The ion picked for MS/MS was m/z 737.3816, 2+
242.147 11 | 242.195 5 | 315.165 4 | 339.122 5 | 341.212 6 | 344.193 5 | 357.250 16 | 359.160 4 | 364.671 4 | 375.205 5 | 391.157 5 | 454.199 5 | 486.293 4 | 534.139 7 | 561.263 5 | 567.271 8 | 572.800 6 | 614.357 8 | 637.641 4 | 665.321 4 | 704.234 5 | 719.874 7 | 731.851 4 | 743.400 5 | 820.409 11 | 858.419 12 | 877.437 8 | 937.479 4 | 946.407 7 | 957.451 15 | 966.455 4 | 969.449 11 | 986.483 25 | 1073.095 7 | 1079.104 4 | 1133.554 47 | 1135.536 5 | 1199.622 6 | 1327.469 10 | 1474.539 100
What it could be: {"GLAVFQDEGAEPLK": "99%"}
PTMs: none
Molecular formula: C66H104N16O22
Intensity explained: 38%
Bonds covered: 8 of 13
Observed mass: 1472.749 Da
Residues whose order the peaks leave open: G1-A3, G9-A10, P12-K14
Fragment matches: 242.147 b3+; 341.212 b4+; 357.250 y3+; 375.205 internal VFQ; 486.293 y4+; 567.271 y10++; 614.357 y6+; 743.400 y7+; 858.419 y8+; 969.449 y9-NH3+; 986.483 y9+; 1133.554 y10+

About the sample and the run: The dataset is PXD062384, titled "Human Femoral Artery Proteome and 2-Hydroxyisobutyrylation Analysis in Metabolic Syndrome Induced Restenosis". Species sampled: Homo sapiens. The study examines how metabolic syndrome relates to restenosis after stenting in peripheral arterial disease, profiling the proteome and lysine 2-hydroxyisobutyrylation (Khib) in human femoral artery tissue. Whole-proteome and Khib-modified peptide analyses were performed on restenotic vessels from patients with and without metabolic syndrome. Protein digestion was performed with trypsin. Instrument of acquisition: timsTOF Pro. Multiply charged fragments may be listed at their singly charged m/z, since the data were charge-deconvoluted.